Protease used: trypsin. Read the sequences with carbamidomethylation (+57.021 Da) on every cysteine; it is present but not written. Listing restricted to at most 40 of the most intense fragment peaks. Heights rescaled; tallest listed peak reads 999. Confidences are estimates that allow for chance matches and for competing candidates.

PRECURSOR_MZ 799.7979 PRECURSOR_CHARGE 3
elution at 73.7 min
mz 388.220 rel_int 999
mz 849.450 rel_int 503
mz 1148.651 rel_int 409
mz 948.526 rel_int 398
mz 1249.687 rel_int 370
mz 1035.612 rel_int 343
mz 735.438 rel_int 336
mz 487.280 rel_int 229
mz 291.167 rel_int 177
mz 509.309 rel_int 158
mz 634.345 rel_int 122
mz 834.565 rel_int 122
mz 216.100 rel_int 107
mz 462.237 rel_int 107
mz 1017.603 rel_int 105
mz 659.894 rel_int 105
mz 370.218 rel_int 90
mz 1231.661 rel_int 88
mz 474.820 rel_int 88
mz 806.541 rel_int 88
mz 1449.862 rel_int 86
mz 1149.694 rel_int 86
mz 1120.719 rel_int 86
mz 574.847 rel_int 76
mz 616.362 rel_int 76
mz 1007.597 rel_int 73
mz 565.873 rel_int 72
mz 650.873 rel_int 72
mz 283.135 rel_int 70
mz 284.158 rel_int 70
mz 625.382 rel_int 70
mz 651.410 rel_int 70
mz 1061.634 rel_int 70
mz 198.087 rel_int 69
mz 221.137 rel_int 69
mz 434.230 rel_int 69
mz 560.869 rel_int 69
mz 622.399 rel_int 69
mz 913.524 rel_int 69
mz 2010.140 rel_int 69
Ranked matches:
1. APALRILVNSITSLVNTFVPSGK (very strong)
Precursor mass error: -3.0 ppm | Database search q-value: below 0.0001 | Neutral mass: 2396.372 Da | Order not shown by the fragments: A1-R5, L7-V8, N16-T17, S21-K23
Peaks accounted for: int. NT-H2O (198.087), int. NT (216.100), int. VPS (284.158), y3 (291.167), y4-H2O (370.218), y4 (388.220), int. VNTF (462.237), b9 2+ (474.820), y5 (487.280), b5 (509.309), b11-H2O 2+ (565.873), b11 2+ (574.847), y6-H2O (616.362), b6 (622.399), b12 2+ (625.382), y6 (634.345), b13-H2O 2+ (659.894), b8 (834.565), y8 (849.450), y9 (948.526), b10-H2O (1017.603), b10 (1035.612), y10 (1061.634), y11 (1148.651), y12-H2O (1231.661), y12 (1249.687), b14 (1449.862), b19 (2010.140)